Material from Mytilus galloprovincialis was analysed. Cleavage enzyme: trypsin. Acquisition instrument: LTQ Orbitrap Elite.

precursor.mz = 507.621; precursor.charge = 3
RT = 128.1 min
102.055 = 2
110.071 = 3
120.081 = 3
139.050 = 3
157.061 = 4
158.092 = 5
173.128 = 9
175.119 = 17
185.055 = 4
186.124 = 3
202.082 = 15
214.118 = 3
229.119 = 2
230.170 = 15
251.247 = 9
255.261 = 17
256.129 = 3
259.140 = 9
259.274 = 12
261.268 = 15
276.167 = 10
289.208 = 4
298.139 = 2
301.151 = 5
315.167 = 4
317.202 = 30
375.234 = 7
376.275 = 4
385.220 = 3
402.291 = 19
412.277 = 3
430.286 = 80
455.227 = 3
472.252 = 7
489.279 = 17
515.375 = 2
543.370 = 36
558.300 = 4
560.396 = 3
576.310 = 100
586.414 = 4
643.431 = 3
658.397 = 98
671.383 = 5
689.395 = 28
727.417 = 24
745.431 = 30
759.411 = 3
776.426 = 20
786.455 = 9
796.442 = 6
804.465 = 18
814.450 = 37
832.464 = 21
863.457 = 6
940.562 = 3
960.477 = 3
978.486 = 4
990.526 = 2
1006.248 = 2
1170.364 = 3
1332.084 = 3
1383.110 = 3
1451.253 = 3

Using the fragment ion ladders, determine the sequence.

Precursor m/z = 507.621, charge = 3+, neutral mass = 1519.841 Da.

The y ladder begins at 19.018 (water plus a proton) and is read from the C-terminus:
y1 175.119: +156.101 = R
y2 276.167: +101.048 = T
y3 375.234: +99.067 = V
y4 489.279: +114.045 = N
y5 576.310: +87.031 = S
y6 689.395: +113.085 = L/I
y7 776.426: +87.031 = S
y8 863.457: +87.031 = S
y9 978.486: +115.029 = D
The last y ion falls 542.36 short of MH+, which corresponds to an unresolved gap

Reading from the N-terminal end, the b series starts at a proton (1.007):
b1 317.202: +316.195 = S with the terminal +229.16
b2 430.286: +113.084 = L/I
b3 543.370: +113.084 = L/I
b4 658.397: +115.027 = D
b5 745.431: +87.034 = S
b6 832.464: +87.033 = S

For the matched peptide, [TMT6plex]-SILDSSLSNVTR, the calculated mass is 1519.841 Da. Caveat: nothing in these steps tells L from I.

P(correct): 0.99
Marked peaks:
m/z 158.092: y1-NH3
m/z 175.119: y1
m/z 186.124: NV-CO internal
m/z 202.082: SN internal
m/z 214.118: NV internal
m/z 229.119: LD internal
m/z 230.170: tag ion
m/z 259.140: y2-NH3
m/z 276.167: y2
m/z 289.208: a1
m/z 301.151: SNV internal
m/z 315.167: LSN internal
m/z 317.202: b1
m/z 375.234: y3
m/z 402.291: a2
m/z 412.277: b2-H2O
m/z 430.286: b2
m/z 472.252: y4-NH3
m/z 489.279: y4
m/z 515.375: a3
m/z 543.370: b3
m/z 558.300: y5-H2O
m/z 576.310: y5
m/z 658.397: b4
m/z 671.383: y6-H2O
m/z 689.395: y6
m/z 727.417: b5-H2O
m/z 745.431: b5
m/z 776.426: y7
m/z 804.465: a6
m/z 814.450: b6-H2O
m/z 832.464: b6
m/z 863.457: y8
m/z 960.477: y9-H2O
m/z 978.486: y9